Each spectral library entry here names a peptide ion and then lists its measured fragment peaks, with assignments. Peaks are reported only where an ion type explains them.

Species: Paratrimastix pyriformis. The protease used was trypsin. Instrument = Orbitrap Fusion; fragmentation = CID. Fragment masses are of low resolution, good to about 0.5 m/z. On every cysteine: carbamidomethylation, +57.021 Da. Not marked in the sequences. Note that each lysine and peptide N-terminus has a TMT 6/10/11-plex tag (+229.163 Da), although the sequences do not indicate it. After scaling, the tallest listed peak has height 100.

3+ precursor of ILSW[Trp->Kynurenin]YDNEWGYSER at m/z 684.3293
304.28 | 4 <y2>
343.29 | 7 <b1>
391.26 | 31 <y3>
392.33 | 7 <y3 13C>
399.38 | 11 <y6++>
456.33 | 18 <b2>
457.28 | 5 <b2 13C>
520.88 | 8 <y8++>
543.34 | 13 <b3>
554.33 | 31 <y4>
578.38 | 8 <y9++>
611.22 | 100 <y5>
612.24 | 26 <y5 13C>
628.08 | 73 <b8++>
659.99 | 6 <y10++>
721.15 | 31 <b9++>
733.48 | 10 <b4>
749.80 | 8 <b10++>
797.30 | 69 <y6>
831.28 | 26 <b11++>
865.42 | 26 <b12-H2O++>
896.42 | 7 <b5>
926.31 | 8 <y7>
927.39 | 6 <y7 13C>
1011.63 | 8 <b6>
1012.55 | 4 <b6 13C>
1040.53 | 6 <y8>
Match probability: 90%